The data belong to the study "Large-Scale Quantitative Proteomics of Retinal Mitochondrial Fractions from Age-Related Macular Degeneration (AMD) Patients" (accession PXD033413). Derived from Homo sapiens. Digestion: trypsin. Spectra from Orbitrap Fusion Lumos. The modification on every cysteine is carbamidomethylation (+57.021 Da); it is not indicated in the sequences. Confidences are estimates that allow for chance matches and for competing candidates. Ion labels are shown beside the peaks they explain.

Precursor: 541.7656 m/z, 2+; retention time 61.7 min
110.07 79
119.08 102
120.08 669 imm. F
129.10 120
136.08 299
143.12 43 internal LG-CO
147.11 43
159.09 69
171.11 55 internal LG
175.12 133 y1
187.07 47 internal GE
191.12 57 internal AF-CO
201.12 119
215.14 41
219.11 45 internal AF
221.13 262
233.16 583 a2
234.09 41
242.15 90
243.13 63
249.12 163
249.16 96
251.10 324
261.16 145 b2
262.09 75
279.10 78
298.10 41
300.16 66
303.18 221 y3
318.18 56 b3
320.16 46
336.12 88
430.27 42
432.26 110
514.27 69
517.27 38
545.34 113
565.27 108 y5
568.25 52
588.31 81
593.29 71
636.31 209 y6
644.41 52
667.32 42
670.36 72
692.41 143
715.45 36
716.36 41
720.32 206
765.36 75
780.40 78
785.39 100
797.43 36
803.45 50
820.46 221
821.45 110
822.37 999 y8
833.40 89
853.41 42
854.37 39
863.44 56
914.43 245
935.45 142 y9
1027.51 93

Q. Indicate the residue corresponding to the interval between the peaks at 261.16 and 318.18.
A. The gap amounts to 57.02; the matching residue is glycine (G) at residue mass 57.02.

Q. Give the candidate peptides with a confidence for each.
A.
1. FLGEAFDGAR (very strong, 99%)

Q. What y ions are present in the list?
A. y1, y3, y5, y6, y8 and y9.

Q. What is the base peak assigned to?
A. m/z 822.37 corresponds to y8, i.e. the last 8 residues (GEAFDGAR), charge 1+.